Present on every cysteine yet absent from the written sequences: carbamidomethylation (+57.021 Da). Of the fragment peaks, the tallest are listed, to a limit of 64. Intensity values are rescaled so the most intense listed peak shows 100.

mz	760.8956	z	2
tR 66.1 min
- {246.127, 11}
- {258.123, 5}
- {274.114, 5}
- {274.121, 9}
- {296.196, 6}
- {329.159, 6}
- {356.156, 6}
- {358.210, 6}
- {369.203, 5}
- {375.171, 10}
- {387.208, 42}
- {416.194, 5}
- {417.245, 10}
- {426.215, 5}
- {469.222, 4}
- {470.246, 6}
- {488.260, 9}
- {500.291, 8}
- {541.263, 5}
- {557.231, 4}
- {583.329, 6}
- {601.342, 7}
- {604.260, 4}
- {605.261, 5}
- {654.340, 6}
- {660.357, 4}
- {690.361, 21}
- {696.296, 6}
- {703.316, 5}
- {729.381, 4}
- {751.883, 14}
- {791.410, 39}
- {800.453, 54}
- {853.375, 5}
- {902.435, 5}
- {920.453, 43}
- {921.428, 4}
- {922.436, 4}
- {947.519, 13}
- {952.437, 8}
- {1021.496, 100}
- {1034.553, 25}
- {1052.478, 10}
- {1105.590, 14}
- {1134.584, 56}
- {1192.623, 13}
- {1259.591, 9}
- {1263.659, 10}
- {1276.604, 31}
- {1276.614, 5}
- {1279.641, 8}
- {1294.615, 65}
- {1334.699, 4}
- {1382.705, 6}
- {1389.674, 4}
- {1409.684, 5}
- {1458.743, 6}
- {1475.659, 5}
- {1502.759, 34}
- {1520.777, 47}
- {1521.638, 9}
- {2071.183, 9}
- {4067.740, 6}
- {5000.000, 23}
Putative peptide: ILCLTETCLIER
Estimated probability: 50%
Could also be: LLCLTETCLIER, probability 50%
These differ only by I and L, which have the same mass.
Peak assignments, assuming the first: 246.127 internal LC-28 | 274.121 internal LC | 375.171 internal CLT | 387.208 b3 | 417.245 y3 | 500.291 b4 | 583.329 b5-18 | 601.342 b5 | 690.361 y5 | 751.883 p-18^2 | 791.410 y6 | 902.435 y7-18 | 920.453 y7 | 1021.496 y8 | 1134.584 y9 | 1276.604 y10-18 | 1294.615 y10 | 1520.777 p

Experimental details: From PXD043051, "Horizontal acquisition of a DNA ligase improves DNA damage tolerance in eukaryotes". Source species: Adineta vaga. The protease here was trypsin. Measurements were performed with timsTOF Pro as the instrument.